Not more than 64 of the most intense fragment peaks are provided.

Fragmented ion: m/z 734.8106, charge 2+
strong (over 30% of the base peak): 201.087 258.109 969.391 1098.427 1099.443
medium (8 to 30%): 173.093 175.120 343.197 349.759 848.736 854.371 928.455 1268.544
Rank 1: AEGIEDDDSNFTR
Reliability: very strong
Modifications: none
Mass error: -3.2 ppm
Intensity explained: 72%
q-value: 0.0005
Protein: prephenate dehydratase (THAPSDRAFT_260885, B8BQH6)
Protein positions: 182-194
Observed mass: 1467.607 Da
Fragment matches: 175.120: y1 | 854.371: y7 | 969.391: y8 | 1098.427: y9 | 1268.544: y11 | 201.087: b2 | 258.109: b3 | 173.093: a2

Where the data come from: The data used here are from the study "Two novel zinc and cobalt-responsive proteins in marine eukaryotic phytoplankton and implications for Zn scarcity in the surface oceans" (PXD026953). Digestion of the proteins employed trypsin. The instrument in this experiment was Q Exactive.